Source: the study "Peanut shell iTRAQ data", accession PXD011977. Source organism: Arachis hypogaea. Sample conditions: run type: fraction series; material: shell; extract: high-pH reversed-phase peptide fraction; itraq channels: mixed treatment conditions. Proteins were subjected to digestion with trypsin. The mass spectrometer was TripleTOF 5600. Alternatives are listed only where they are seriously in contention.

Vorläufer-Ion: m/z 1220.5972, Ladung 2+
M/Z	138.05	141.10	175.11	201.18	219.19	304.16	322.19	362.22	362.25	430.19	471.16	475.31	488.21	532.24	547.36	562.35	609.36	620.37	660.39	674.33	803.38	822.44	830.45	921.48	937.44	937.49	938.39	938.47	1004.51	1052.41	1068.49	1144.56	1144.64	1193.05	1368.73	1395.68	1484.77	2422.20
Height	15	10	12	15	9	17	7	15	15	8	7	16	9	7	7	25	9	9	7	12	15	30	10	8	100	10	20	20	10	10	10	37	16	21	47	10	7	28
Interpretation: (+304.21)-GISMEDPFDVIEESHQFR
P(correct): 0.99
Next best: none in contention
Chemical formula: C100[13C]7H162N27[15N]O35S
Calculated mass: 2439.1683 Da
Explained intensity: 44%
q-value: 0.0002
Source protein: Protein argonaute (Ahy_A04g021608, A0A445DKV8)
Protein's organism: Arachis hypogaea
Order not fixed by the main ion series: M4-E5, P7-D9, I11-E12, S14-Q16
Peak identities: 175.11 -> y1, 322.19 -> y2, 362.22 -> b1, 475.31 -> b2, 562.35 -> b3, 674.33 -> y5, 803.38 -> y6, 822.44 -> b5, 937.44 -> b6, 1144.56 -> y9, 1395.68 -> b10